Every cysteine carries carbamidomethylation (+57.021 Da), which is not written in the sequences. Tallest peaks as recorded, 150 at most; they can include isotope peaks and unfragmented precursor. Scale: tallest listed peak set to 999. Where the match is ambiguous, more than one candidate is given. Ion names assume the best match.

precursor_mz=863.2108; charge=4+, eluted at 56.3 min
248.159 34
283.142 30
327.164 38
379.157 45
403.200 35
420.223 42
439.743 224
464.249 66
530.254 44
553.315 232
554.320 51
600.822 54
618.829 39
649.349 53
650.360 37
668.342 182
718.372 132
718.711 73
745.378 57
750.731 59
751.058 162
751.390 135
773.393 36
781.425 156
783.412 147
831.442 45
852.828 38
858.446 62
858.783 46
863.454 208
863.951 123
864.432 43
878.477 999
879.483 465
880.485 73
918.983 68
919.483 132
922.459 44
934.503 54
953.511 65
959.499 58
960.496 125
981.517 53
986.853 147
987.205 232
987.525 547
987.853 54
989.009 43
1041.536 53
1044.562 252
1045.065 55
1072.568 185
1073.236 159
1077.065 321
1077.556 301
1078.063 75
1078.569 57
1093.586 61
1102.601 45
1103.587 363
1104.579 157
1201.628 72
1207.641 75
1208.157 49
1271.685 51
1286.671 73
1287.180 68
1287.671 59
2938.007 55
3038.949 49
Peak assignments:
553.315,y4
668.342,y5
781.425,y6
878.477,y7
439.743,y7++
1103.587,y9
600.822,y10++
649.349,y11++
918.983,y17++
987.525,y18++
1093.586,y20++
986.853,y27+++
1072.568,y30+++
379.157,b4
1041.536,b20++
1077.065,b21++
718.372,b21+++
750.731,b22+++
1286.671,b25++
831.442,y15-NH3++
420.223,int PPPQ
554.320,y4 13C
718.711,b21+++ 13C
879.483,y7 13C
880.485,y7 13C2
919.483,y17++ 13C
1287.180,b25++ 13C
1287.671,b25++ 13C2
Top candidate: FSSGITGCVKNLVLHSARPGAPPPQPLDLQHR, probability 0.90
PTMs: only the fixed ones
Elemental formula: C152H245N47O43S
Theoretical neutral mass: 3448.8150 Da
Mass error: -0.3 ppm
Source protein: Basement membrane-specific heparan sulfate proteoglycan core protein (HSPG2, P98160)

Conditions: The sample originates from Homo sapiens. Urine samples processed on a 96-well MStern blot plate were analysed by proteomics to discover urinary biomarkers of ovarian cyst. Conditions of this sample: material: urine; method: MStern blot, Q Exactive, 75 min gradient, DDA. Peptides were generated by digestion with trypsin. Fragmentation | HCD.